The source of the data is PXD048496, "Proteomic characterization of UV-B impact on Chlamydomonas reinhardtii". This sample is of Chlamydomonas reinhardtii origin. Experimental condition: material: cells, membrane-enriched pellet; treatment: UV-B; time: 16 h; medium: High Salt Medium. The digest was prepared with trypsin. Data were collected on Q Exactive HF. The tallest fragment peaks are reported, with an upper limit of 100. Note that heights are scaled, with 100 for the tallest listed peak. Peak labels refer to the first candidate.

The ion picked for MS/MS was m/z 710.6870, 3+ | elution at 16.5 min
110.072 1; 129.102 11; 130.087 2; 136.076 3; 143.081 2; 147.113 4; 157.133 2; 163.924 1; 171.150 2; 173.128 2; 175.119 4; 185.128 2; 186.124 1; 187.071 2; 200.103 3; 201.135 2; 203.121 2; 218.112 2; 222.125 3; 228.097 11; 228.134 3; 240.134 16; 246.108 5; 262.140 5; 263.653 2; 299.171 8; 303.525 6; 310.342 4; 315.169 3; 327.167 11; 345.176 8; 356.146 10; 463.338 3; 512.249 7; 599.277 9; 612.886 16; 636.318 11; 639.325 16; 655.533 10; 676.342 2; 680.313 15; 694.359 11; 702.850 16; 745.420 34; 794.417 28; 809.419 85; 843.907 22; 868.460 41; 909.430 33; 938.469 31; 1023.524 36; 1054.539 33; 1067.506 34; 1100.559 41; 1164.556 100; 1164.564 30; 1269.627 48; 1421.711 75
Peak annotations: 147.11 is y1 | 262.14 is y2 | 868.46 is y7 | 1054.54 is y9 | 1269.63 is y11 | 843.91 is y15^2 | 246.11 is b3 | 345.18 is b4 | 129.10 is y1-18 | 130.09 is y1-17 | 228.10 is b3-18 | 327.17 is b4-18 | 218.11 is a3 | 110.07 is immonium H
Plausible peptides:
#1 SGTVVMGTQSQSVHEQLVDK (0.90)
PTMs: none
Formula: C88H148N26O33S
Monoisotopic mass: 2129.0423 Da
Precursor error: -1.5 ppm
Explained intensity: 22%
Cleavages seen: 8 of 19
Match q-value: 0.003
Source protein: Eukaryotic translation initiation factor 3 subunit E (CHLRE_12g498100v5, A8JGK5)
Observed mass: 2129.039 Da
Order taken from the database: S1-T3, M6-Q9, S10-Q11, S12-V13, H14-V18